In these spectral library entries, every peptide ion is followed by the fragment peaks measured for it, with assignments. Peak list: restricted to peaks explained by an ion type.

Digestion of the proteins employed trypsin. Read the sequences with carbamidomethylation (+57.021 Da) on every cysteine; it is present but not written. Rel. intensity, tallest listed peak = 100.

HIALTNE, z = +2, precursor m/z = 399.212
74.060	89	T immonium
84.045	33	E-H2O immonium
86.097	77	L/I immonium
87.055	34	N immonium
102.055	43	E immonium
110.071	78	H immonium
130.050	24	y1-H2O
148.061	58	y1
198.087	8	TN-H2O internal
216.098	9	TN internal
223.155	59	a2
245.076	15	y2-NH3
251.150	70	b2
259.657	14	b5-H2O 2+
262.105	9	y2
304.177	47	b3-H2O
316.679	6	b6-H2O 2+
322.187	100	b3
407.277	15	a4
435.272	67	b4
518.308	18	b5-H2O
536.321	5	b5
Assignment confidence: good

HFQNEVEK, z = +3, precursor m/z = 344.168
84.082	54	K-NH3 immonium
102.054	28	E immonium
129.102	37	y1-H2O
147.110	49	y1
258.146	63	y2-H2O
259.128	35	y2-NH3
276.157	61	y2
285.129	26	b2
375.220	100	y3
385.198	16	a3
395.181	23	b3-H2O
413.194	25	b3
527.236	60	b4
656.290	16	b5
Assignment confidence: firm